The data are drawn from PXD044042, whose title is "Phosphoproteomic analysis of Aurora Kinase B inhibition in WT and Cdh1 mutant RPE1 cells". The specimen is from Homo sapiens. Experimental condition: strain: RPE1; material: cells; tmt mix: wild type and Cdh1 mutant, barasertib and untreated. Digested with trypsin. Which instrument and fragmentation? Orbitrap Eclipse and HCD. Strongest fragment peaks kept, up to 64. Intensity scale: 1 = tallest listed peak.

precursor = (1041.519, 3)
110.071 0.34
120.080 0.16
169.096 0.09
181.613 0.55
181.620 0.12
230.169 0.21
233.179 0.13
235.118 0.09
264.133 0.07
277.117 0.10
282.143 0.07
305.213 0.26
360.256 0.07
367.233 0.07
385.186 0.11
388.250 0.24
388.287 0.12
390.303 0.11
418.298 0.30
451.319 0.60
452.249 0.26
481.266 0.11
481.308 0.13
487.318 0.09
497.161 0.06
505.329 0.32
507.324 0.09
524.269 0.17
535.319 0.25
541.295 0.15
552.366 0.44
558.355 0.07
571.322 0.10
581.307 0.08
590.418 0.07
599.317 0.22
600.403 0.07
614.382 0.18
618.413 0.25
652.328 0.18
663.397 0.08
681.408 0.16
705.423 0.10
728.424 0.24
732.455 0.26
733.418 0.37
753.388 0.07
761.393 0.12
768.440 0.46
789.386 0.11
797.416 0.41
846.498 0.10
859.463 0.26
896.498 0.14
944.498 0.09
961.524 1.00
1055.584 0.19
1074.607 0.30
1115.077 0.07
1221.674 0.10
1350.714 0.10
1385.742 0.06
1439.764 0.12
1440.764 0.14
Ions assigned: y1 at 451.319, y2 at 614.382, y3 at 728.424, y4 at 859.463, y6 at 1055.584, b1 at 452.249, b2 at 599.317, b4 at 797.416, y10-H3PO4 at 1439.764, b2-CH4SO at 535.319, b2-H2O at 581.307, b4-CH4SO at 733.418, a2 at 571.322, internal PPS-H2O at 264.133, internal PPS at 282.143, internal PPSLE at 524.269, internal PPSLEQ at 652.328, H immonium at 110.071, F immonium at 120.080, cleaved tag at 305.213, y10-H3PO4 M+1 at 1440.764
Plausible peptides: {"[+304.2071]-M[+15.9949]FPTPPSLEQHPAFS[+79.9663]PVMNYK[+304.2071]": "85%"}
Elemental formula: C128[13C]14H215N28[15N]4O40PS2 | Calculated mass: 3121.5303 Da | Share of listed intensity explained: 39% | Bond coverage: 8 of 20 | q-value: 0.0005